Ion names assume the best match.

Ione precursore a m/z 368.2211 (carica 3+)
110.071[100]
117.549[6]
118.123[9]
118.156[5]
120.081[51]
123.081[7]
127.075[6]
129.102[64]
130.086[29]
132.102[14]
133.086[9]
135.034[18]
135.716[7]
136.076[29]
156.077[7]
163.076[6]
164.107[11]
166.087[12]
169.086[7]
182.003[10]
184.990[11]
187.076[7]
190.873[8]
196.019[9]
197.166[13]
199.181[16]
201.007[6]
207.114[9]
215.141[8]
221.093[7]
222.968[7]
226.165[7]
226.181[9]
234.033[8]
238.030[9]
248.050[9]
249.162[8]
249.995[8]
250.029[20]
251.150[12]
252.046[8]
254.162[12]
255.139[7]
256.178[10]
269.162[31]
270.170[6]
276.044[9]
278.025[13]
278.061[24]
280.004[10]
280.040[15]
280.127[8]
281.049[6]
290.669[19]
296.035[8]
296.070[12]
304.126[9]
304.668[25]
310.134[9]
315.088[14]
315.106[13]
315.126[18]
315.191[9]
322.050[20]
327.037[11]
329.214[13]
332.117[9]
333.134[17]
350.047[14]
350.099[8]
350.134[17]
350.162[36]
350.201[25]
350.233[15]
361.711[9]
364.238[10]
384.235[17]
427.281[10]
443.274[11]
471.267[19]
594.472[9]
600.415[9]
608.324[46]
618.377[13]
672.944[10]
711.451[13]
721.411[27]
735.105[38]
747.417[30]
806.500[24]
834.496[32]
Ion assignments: 132.102 -> y1 | 269.162 -> y2 | 256.178 -> b2 | 384.235 -> b3 | 471.267 -> b4 | 608.324 -> b5 | 304.668 -> b5 2+ | 721.411 -> b6 | 834.496 -> b7 | 251.150 -> y2-H2O | 364.238 -> y3-H2O | 120.081 -> b2-NH3 2+ | 443.274 -> a4 | 806.500 -> a7 | 110.071 -> imm H
Sequence: RVQSHILHL (prob. 99%)
Mods: none | Formula: C49H83N17O12 | Calculated mass: 1101.6407 Da | Backbone bonds with an ion: 7 of 8 | Species: Homo sapiens | Order not fixed by the main ion series: R1-V2

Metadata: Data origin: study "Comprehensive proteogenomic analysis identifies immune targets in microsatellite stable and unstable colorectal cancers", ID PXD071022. In terms of species, the sample is from Homo sapiens. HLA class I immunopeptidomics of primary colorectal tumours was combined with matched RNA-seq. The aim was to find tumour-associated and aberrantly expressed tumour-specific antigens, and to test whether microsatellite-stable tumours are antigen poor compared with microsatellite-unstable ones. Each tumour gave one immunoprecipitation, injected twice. Sample conditions: material: primary tumor tissue (colon); clinical group: mucinous adenocarcinoma; extract: HLA class I peptides (W6/32 immunoprecipitation). Data were acquired on peptides that had not been treated with a protease. The experiment used Orbitrap Ascend as its mass spectrometer.